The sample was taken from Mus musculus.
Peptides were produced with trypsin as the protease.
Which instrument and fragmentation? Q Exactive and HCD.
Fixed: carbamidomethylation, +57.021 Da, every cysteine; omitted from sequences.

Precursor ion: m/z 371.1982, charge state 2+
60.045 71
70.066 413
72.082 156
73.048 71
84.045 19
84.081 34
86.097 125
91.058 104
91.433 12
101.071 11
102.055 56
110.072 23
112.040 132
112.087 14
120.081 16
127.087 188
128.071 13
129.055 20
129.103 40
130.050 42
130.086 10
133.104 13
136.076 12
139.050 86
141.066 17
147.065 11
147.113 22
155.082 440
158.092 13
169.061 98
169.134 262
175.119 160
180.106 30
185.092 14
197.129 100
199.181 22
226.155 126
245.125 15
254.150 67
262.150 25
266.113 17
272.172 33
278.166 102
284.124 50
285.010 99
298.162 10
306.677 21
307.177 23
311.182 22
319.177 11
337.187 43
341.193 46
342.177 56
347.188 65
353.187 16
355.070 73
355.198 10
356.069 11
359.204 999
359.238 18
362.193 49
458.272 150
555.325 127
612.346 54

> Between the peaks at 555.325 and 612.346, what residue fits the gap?
It works out to 57.021, which fits glycine (G) (residue mass 57.021).

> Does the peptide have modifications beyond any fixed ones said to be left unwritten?
Yes - acetylation on the N-terminus.

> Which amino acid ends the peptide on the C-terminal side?
Arginine, R.

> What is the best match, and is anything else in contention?
* [+42.0106]-SGPVPSR (0.99)

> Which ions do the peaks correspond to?
m/z 60.05: imm(S)
m/z 70.07: imm(P)
m/z 72.08: imm(V)
m/z 102.06: a1
m/z 112.09: imm(R-NH3)
m/z 127.09: GP-CO internal
m/z 130.05: b1
m/z 155.08: GP internal
m/z 158.09: y1-NH3
m/z 169.06: b2-H2O
m/z 169.13: PV-CO internal
m/z 175.12: y1
m/z 185.09: PS internal
m/z 197.13: PV internal
m/z 245.13: y2-NH3
m/z 254.15: GPV internal
m/z 262.15: y2
m/z 266.11: b3-H2O
m/z 278.17: y5²⁺
m/z 284.12: b3
m/z 298.16: y6-NH3²⁺
m/z 306.68: y6²⁺
m/z 341.19: y3-H2O
m/z 342.18: y3-NH3
m/z 359.20: y3
m/z 362.19: parent-H2O²⁺
m/z 458.27: y4
m/z 555.33: y5
m/z 612.35: y6

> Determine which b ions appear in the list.
b1 and b3.

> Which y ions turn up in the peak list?
y1, y2, y3, y4, y5 and y6.